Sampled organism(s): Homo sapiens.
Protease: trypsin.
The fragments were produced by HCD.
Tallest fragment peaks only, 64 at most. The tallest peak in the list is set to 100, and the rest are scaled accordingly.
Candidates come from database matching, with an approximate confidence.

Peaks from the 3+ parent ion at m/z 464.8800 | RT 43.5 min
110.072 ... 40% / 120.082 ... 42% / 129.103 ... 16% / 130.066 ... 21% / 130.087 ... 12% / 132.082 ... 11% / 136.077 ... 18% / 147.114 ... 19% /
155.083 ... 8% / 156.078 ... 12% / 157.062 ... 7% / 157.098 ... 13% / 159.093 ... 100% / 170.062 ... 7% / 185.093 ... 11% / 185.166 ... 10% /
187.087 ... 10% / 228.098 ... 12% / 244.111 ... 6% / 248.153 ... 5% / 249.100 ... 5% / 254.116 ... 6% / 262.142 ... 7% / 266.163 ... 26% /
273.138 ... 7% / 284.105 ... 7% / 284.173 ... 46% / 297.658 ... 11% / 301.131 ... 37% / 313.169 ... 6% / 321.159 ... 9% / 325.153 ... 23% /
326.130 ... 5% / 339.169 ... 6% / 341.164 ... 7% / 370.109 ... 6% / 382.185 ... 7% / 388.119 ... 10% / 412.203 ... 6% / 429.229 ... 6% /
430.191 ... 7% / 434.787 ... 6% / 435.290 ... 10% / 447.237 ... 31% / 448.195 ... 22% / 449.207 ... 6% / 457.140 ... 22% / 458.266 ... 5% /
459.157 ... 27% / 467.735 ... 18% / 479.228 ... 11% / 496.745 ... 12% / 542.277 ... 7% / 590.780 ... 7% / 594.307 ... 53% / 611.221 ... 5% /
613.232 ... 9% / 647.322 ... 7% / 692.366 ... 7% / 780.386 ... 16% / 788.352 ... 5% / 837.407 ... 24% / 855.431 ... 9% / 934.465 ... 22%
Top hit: [Carbamyl]-PSC[Carbamidomethyl]APGWFYHK
ID confidence: near certain, 99%
Modified residues: carbamylation on the N-terminus and carbamidomethylation on C3
Molecular formula: C65H85N17O16S
Calculated monoisotopic mass: 1391.6081 Da
Mass error: +7.2 ppm
Backbone bonds with an ion: 8 of 10
Protein's organism: Homo sapiens
Neutral mass: 1391.618 Da
Fragment annotation: y1 147.114 | y2 284.173 | y3 447.237 | y4 594.307 | y4++ 297.658 | y5 780.386 | y6 837.407 | y7 934.465 | y7++ 467.735 | b2 228.098 | y1-H2O 129.103 | y1-NH3 130.087 | y2-H2O 266.163 | y3-H2O 429.229 | y5-NH3++ 382.185 | int. PG 155.083 | int. GW 244.111 | int. YH-CO 273.138 | int. YH 301.131 | int. PGW 341.164 | int. APGW 412.203 | int. PGWFYH 788.352 | imm. H 110.072 | imm. F 120.082 | imm. Y 136.077 | imm. W 159.093